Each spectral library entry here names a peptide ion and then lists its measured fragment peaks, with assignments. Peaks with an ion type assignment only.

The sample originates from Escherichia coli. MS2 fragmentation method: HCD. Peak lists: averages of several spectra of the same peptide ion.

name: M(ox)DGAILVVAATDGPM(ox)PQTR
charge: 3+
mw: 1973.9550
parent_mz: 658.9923
m_z: [143.118,171.114,175.120,213.161,263.069,373.187,391.129,401.702,501.280,504.213,617.297,681.370,688.375,698.354,716.361,738.387,745.368,802.389,815.432,853.423,917.414,954.469,1018.465,1025.506,1089.499]
relInt: [11,14,17,10,42,9,17,10,100,20,51,16,12,11,86,52,48,94,17,34,21,13,20,12,14]
assignment: ["VA-CO internal","VA internal","y1","LV internal","b2","y6++","b4","y7++","y4","b5","b6","y6-CH4SO","a7","b7-H2O","b7","y7-CH4SO","y6","y7","b8","y8-CH4SO","y8","y9-CH4SO","y9","y10-CH4SO","y10"]
Assignment confidence: confident, 99%

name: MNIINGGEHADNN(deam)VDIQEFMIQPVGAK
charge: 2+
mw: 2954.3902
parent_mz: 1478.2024
m_z: [129.102,147.113,246.091,254.150,275.171,359.174,471.292,582.326,599.351,712.436,829.389,843.475,938.451,966.443,983.443,990.544,991.562,1037.482,1056.973,1064.014,1119.589,1122.496,1152.506,1185.567,1186.053,1242.583,1247.646,1266.551,1299.119,1299.639,1355.663,1360.736,1361.736,1469.205,1469.693,1475.769,1595.684,1708.783,1709.813,1803.908,1836.833,1918.927,1965.883,1989.987,2112.937,2243.976,2357.049,2484.120,2485.120]
relInt: [5,5,14,5,20,16,100,26,21,12,3,10,4,12,6,8,7,9,5,6,6,4,10,8,5,11,8,4,6,4,4,9,10,11,38,7,12,9,4,6,5,5,6,6,4,5,8,4,10]
assignment: ["y1-H2O","y1","b2","PVG internal","y3","b3","y5","y6-NH3","y6","y7","b8","y8","a9","b9","b18++","y9","y9 iso1","b10","b19++","y19++","y10","b20++","b11","y22++","y22++ iso1","y23++","y11","b12","y24++","y24++ iso1","y25++","y12","y12 iso1","parent-H2O++","parent-NH3++","y13","b15","b16","b16 iso1","y16","b17","y17","b18","y18","b19","b20","b21","y23","b22"]
Assignment confidence: fairly confident, 95%
Other candidates: MNIINGGEHADN(deam)NVDIQEFMIQPVGAK: doubtful, 5%